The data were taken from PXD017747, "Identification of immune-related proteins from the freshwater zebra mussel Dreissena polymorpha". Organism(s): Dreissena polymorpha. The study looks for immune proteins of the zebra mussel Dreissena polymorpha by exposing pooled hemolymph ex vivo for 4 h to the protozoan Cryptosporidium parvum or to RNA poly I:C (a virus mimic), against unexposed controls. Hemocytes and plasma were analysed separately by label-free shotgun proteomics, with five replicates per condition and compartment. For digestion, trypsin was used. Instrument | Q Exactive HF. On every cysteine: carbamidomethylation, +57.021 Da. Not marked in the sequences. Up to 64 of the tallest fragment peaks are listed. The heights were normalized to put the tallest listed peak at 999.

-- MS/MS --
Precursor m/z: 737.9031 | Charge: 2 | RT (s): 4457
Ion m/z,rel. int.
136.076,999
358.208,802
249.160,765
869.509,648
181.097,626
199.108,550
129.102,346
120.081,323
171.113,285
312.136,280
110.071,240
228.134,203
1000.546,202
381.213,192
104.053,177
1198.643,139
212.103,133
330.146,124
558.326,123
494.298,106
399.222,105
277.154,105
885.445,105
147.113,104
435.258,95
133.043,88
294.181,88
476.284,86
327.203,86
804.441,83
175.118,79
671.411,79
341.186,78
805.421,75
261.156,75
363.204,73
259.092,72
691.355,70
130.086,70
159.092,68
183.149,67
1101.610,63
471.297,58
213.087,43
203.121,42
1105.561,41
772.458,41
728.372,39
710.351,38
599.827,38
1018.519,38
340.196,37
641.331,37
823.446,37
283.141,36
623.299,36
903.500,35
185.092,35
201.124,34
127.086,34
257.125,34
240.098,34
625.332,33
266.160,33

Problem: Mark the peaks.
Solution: 147.11 y1 +K, 261.16 y2 +N, 358.21 y3 +P, 471.30 y4 +I, 558.33 y5 +S, 671.41 y6 +I, 772.46 y7 +T, 869.51 y8 +P, 435.26 y8++, 1000.55 y9 +M, 1101.61 y10 +T, 1198.64 y11 +P, 599.83 y11++, 277.15 b2 +YI, 129.10 y1-H2O, 130.09 y1-NH3, 340.20 y3-H2O, 341.19 y3-NH3, 327.20 y6-H2O++, 249.16 a2, 171.11 int(PT-CO), 181.10 int(PT-H2O), 199.11 int(PT), 201.12 int(IS), 212.10 int(PN), 312.14 int(PTM-H2O), 330.15 int(PTM), 399.22 int(PTIS), 641.33 int(PTMPTI), 104.05 M immonium, 136.08 Y immonium

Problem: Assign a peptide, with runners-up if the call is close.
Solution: YIPTMPTISIPNK
Certainty: almost certain, 99%

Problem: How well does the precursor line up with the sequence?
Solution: Error +1.0 ppm vs. calculated m/z 737.9023.

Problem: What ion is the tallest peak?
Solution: The peak at m/z 136.076 is the ion Y immonium, which here means the immonium ion of tyrosine.

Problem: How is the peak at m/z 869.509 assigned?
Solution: m/z 869.509: y8, the last 8 residues (PTISIPNK), charge 1+.